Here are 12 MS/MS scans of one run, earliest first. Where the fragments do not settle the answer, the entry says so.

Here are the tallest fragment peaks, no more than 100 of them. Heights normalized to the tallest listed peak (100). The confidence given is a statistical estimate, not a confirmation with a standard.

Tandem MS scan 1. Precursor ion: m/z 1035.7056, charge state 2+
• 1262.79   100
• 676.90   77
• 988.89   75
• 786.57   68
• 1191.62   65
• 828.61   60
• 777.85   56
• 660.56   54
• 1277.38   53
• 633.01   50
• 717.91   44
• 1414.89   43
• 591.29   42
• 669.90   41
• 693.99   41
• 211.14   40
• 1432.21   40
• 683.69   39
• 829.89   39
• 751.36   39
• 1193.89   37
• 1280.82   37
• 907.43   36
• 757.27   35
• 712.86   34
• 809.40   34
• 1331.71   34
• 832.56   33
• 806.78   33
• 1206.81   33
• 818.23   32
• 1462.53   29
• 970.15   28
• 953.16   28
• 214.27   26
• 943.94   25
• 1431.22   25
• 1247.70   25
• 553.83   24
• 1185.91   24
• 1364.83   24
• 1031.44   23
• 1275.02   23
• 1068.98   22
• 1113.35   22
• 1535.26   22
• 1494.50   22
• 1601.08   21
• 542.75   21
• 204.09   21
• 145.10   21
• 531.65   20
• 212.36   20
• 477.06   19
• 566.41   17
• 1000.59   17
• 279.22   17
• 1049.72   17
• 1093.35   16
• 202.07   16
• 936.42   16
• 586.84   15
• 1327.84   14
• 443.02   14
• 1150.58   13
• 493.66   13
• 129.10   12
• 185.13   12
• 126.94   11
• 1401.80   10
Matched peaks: -
Candidate sequences: not identified

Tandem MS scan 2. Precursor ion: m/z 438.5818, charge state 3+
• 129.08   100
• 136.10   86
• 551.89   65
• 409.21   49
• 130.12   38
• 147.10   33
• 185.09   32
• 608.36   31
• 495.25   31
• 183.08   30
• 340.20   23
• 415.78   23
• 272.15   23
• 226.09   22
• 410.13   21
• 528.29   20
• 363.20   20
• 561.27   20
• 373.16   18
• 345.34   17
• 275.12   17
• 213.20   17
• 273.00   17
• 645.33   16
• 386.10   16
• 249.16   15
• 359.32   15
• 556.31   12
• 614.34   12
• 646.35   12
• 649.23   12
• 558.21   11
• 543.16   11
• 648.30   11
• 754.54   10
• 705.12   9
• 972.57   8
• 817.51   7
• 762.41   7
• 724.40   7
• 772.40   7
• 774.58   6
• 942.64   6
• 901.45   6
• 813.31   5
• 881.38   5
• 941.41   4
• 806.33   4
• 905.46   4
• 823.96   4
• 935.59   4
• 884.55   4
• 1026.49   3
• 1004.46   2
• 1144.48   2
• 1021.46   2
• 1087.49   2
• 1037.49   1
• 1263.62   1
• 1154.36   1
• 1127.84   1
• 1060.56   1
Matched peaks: 147.10 -> y1 | 373.16 -> y3 | 558.21 -> y5 | 645.33 -> y6 | 905.46 -> y8 | 272.15 -> b2 | 409.21 -> b3 | 556.31 -> b4 | 813.31 -> b7 | 941.41 -> b8 | 129.08 -> a1 or y1-H2O
Candidate sequences:
1. RDHFLSGQLLK 0.90
Modified residues: none
Precursor error: -1.2 ppm
Share of listed intensity explained: 27%

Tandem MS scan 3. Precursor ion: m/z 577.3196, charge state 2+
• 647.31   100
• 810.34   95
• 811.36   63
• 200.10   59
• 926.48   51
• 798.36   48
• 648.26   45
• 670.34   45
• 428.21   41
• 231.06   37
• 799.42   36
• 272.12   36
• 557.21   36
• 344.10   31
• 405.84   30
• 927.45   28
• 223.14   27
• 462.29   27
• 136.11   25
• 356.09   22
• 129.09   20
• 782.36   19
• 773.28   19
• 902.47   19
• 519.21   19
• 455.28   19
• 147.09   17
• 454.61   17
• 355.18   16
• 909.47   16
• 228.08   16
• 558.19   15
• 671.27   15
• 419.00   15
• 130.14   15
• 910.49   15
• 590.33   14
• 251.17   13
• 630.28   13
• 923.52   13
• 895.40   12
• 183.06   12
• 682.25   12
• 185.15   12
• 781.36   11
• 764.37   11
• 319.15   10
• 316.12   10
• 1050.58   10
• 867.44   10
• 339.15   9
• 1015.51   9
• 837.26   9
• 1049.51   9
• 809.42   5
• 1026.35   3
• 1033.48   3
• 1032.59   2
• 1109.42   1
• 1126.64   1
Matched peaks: 272.12 -> y2 | 428.21 -> y4 | 557.21 -> y5 | 670.34 -> y6 | 798.36 -> y7 | 926.48 -> y8 | 228.08 -> b2 | 356.09 -> b3 | 781.36 -> y7-NH3 | 909.47 -> y8-NH3 | 339.15 -> b3-NH3 | 200.10 -> a2 | 558.19 -> y5 13C | 671.27 -> y6 13C | 927.45 -> y8 13C
Candidate sequences:
1. NLQQLEGVPR 0.98
Modified residues: none
Precursor error: -0.4 ppm
Share of listed intensity explained: 33%

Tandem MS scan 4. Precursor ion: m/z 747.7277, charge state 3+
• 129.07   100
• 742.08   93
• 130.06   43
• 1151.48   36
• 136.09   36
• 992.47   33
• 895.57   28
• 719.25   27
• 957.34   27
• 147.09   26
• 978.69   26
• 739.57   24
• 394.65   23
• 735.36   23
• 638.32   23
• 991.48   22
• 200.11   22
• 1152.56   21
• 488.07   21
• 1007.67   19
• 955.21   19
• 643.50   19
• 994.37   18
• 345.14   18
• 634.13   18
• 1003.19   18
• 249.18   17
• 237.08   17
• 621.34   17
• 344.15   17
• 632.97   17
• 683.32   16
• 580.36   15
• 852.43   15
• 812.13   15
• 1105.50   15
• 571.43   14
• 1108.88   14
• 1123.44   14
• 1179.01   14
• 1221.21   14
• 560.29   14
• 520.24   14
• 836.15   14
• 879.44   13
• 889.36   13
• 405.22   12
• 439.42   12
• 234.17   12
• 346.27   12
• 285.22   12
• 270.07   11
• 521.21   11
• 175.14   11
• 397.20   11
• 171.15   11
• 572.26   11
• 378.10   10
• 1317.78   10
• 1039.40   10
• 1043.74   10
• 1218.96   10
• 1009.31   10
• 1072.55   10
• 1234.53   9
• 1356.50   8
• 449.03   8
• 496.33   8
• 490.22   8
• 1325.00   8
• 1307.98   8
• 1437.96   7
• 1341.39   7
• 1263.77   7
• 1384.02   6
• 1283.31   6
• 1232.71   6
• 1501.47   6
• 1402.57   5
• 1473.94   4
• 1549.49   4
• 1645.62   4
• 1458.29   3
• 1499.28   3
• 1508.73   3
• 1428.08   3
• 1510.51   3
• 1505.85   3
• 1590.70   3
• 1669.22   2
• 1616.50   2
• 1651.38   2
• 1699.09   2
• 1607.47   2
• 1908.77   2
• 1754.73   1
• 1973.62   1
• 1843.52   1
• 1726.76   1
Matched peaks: 147.09 -> y1 | 520.24 -> y5 | 991.48 -> y9 | 560.29 -> y10(2+) | 1232.71 -> y11 | 895.57 -> y16(2+) | 1007.67 -> y18(2+) | 270.07 -> b5(2+) | 638.32 -> b6 | 449.03 -> b8(2+) | 1009.31 -> b9 | 129.07 -> y1-H2O | 955.21 -> y17-H2O(2+) | 621.34 -> b6-NH3 | 879.44 -> b8-NH3 | 992.47 -> b9-NH3 | 1590.70 -> b14-H2O | 200.11 -> a2 or y2-H2O | 496.33 -> y9(2+) or b9-H2O(2+) | 852.43 -> y15(2+) or b15-H2O(2+) | 742.08 -> parent-H2O(3+)
Candidate sequences:
1. QVSHSVEEILKQETLSSQAK 0.98
Modified residues: none
Precursor error: -1.6 ppm
Share of listed intensity explained: 35%

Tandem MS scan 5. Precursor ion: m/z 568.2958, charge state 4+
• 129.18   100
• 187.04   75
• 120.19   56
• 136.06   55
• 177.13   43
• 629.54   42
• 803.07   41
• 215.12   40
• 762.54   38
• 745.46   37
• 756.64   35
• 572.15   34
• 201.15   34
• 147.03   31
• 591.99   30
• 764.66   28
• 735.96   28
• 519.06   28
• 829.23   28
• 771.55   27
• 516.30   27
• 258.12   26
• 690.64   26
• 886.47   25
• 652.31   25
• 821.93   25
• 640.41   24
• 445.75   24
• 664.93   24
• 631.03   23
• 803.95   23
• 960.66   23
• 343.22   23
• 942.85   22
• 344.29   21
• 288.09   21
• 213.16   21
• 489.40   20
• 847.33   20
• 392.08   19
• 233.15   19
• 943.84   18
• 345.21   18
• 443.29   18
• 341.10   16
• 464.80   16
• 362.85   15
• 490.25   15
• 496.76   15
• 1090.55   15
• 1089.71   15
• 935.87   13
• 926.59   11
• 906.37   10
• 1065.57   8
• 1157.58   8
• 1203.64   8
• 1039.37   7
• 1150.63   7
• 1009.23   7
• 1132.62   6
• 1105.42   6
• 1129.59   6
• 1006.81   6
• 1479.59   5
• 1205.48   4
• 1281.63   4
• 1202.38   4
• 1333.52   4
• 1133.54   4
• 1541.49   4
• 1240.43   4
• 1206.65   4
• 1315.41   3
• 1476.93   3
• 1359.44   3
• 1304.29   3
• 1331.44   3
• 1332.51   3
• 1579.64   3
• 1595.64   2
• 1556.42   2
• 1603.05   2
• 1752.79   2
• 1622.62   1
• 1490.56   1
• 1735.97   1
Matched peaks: 803.07 -> y6 | 445.75 -> y7(2+) | 489.40 -> y8(2+) | 1090.55 -> y9 | 1203.64 -> y10 | 258.12 -> b2 | 343.22 -> b6(2+) | 120.19 -> imm(F) | 803.95 -> y6 13C
Candidate sequences:
1. QEPDNTGVLLLLSSIHFQCR 0.35

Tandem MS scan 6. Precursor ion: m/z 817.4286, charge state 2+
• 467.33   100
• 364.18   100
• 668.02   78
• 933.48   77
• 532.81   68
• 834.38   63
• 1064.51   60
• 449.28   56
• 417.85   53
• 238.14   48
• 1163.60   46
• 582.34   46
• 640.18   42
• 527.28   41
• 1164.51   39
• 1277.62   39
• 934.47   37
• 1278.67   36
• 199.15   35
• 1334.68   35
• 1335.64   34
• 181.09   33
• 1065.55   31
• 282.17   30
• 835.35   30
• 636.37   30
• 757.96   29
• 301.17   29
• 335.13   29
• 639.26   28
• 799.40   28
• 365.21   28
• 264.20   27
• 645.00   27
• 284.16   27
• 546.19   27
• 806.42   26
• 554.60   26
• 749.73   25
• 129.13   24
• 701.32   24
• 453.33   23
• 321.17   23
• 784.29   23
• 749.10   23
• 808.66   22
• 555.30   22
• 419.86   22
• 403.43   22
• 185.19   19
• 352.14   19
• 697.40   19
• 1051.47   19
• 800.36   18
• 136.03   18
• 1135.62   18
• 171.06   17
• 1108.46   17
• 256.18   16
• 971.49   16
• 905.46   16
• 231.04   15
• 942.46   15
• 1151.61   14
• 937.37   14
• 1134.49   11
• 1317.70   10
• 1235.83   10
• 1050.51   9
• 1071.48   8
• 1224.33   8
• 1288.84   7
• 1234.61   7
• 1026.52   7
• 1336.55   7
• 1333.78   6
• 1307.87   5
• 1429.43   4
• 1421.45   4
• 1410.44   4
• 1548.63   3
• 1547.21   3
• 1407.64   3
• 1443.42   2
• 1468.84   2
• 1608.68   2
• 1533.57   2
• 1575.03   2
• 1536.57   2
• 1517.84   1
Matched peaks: -
Candidate sequences: not identified

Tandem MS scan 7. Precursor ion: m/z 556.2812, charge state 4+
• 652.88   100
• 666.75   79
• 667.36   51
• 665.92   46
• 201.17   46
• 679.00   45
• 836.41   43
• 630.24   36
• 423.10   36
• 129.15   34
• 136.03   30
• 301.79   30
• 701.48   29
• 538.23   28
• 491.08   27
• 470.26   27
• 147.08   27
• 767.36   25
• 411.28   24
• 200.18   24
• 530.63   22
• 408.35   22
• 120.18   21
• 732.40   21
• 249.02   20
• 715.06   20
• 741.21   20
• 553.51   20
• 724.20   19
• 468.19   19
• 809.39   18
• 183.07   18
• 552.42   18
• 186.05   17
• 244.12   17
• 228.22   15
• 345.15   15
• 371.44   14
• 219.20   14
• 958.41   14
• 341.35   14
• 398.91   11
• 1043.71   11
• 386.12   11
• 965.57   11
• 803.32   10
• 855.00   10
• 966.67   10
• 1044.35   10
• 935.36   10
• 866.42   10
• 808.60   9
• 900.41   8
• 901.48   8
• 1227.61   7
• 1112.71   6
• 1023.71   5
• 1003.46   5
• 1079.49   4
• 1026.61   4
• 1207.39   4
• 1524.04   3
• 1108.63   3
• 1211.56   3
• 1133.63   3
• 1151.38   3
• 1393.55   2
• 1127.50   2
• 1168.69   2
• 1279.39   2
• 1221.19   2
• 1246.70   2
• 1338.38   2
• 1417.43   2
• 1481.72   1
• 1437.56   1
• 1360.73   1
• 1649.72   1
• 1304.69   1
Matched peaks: -
Candidate sequences: none found

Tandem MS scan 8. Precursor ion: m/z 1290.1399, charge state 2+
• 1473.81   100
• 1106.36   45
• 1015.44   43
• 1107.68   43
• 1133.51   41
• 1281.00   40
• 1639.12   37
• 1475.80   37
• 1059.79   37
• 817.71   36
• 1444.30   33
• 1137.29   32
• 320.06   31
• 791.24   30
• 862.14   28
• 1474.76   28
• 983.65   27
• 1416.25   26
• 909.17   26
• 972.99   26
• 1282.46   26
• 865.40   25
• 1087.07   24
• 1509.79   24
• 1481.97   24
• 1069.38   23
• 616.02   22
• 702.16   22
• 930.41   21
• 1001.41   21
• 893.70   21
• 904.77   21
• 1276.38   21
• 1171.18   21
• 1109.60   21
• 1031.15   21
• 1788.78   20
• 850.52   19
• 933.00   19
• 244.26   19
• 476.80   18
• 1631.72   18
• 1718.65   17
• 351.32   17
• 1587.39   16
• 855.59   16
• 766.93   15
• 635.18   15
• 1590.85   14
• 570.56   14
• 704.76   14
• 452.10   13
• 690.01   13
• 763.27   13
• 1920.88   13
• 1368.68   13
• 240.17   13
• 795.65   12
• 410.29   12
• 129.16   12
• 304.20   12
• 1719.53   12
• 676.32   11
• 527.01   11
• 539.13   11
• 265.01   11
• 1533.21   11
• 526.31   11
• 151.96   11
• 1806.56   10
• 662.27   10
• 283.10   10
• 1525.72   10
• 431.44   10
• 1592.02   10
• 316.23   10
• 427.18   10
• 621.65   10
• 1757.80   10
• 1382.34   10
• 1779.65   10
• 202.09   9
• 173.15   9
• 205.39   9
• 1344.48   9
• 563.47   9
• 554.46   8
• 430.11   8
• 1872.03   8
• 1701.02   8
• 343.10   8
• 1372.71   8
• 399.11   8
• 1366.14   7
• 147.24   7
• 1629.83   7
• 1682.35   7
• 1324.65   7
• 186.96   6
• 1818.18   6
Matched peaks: -
Candidate sequences: no peptide assigned

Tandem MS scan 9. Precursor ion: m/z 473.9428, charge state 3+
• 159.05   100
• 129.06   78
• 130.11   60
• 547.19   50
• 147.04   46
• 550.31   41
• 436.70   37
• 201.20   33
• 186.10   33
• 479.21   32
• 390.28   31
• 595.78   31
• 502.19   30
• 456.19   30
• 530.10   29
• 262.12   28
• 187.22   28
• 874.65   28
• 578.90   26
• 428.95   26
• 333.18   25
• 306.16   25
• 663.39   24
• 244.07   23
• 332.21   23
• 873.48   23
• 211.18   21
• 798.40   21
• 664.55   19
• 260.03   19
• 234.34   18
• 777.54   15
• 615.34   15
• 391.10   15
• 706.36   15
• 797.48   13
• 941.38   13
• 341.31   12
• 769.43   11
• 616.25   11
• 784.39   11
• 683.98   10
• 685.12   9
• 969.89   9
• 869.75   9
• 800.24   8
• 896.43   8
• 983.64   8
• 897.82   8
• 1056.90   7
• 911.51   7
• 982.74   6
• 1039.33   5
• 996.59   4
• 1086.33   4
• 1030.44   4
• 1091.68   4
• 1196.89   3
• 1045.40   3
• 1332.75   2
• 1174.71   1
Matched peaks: 147.04 -> y1 | 332.21 -> y3 | 479.21 -> y4 | 550.31 -> y5 | 663.39 -> y6 | 873.48 -> y8 | 547.19 -> b5 | 941.38 -> b9 | 129.06 -> y1-H2O | 306.16 -> a2 | 159.05 -> imm(W)
Candidate sequences:
1. WFGGVPLIAFGKK 0.85
Modified residues: none
Precursor error: -0.6 ppm
Share of listed intensity explained: 35%

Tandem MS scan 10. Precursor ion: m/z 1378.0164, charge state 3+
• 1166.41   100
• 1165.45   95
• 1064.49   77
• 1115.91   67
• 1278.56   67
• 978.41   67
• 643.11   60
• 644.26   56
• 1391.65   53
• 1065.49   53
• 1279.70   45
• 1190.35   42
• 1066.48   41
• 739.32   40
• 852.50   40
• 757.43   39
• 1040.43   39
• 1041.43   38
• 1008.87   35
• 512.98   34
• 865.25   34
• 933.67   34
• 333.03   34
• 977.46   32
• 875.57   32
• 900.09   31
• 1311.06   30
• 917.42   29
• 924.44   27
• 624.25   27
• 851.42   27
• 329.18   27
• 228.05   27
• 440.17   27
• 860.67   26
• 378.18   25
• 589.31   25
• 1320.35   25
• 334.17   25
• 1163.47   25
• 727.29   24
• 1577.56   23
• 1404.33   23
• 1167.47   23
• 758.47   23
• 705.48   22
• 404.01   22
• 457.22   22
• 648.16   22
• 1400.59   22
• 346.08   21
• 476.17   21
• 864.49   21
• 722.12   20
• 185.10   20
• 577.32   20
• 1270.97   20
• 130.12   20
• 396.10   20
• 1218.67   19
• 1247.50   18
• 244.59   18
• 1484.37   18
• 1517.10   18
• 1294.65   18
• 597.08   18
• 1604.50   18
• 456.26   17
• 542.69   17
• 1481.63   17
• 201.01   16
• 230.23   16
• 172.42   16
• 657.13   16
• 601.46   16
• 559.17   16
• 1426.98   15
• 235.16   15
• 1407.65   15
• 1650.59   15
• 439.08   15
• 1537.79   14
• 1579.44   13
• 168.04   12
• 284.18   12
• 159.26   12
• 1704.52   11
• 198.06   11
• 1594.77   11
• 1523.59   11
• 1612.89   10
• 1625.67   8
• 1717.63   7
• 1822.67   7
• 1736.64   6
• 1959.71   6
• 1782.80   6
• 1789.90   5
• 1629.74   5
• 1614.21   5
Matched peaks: -
Candidate sequences: none found

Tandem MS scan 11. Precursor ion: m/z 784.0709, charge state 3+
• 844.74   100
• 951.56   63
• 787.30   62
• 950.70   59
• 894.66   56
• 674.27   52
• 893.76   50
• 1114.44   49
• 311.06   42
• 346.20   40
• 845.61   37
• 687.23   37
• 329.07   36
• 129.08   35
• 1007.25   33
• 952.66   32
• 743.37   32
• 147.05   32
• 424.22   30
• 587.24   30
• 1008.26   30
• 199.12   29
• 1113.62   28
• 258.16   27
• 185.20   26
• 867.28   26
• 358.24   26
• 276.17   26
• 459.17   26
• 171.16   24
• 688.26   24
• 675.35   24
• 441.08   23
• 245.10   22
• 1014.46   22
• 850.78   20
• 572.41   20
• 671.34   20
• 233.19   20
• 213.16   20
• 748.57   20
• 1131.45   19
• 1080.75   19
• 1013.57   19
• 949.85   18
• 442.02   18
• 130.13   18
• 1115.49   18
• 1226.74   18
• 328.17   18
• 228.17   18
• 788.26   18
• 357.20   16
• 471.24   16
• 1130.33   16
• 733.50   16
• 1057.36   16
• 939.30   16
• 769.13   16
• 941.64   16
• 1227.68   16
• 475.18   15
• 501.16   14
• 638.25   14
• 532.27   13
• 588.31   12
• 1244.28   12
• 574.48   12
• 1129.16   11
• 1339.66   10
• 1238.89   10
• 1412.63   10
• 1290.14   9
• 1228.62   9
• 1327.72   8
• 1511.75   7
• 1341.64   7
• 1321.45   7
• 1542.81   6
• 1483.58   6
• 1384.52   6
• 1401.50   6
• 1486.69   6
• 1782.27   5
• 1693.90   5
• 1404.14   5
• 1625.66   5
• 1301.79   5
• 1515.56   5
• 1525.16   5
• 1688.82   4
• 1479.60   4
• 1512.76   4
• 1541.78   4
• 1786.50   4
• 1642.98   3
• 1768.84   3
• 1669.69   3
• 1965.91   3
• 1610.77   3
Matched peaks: -
Candidate sequences: unassigned

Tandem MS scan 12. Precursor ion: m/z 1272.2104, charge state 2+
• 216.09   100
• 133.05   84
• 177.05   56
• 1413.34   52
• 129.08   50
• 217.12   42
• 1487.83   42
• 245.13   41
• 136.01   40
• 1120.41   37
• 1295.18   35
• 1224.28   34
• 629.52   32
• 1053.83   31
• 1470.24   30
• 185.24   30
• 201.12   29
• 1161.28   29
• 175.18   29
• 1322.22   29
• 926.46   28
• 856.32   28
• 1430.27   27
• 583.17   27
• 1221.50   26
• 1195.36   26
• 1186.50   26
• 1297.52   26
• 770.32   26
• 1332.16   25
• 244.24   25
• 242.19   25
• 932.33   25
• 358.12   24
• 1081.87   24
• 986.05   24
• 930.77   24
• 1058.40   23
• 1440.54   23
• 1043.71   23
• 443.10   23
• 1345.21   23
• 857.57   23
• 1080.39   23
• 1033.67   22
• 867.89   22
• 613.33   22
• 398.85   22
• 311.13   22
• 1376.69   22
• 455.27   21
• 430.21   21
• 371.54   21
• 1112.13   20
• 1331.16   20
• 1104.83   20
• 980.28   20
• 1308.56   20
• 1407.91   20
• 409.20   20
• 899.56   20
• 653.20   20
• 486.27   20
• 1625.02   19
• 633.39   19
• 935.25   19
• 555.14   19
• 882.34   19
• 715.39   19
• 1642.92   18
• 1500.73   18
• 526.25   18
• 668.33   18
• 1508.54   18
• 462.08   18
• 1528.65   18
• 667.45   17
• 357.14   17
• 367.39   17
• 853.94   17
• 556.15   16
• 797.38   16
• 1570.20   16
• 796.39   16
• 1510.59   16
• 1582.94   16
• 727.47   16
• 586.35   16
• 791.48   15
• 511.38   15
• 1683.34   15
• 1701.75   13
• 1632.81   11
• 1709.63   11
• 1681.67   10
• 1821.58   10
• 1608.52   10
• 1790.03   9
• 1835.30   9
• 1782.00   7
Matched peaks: -
Candidate sequences: no peptide assigned

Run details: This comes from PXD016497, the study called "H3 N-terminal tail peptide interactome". Sample organism: Xenopus laevis. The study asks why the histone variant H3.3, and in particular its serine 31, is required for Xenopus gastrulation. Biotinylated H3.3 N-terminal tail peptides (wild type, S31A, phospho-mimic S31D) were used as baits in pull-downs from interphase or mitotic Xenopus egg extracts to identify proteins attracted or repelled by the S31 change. Conditions of this sample: material: egg extract; extract: biotinylated H3.3 N-terminal tail peptide pull-down, streptavidin beads. The proteins were cleaved with trypsin. Acquisition: HCD on Orbitrap Fusion. MS2 resolution: low (0.5 m/z tolerance).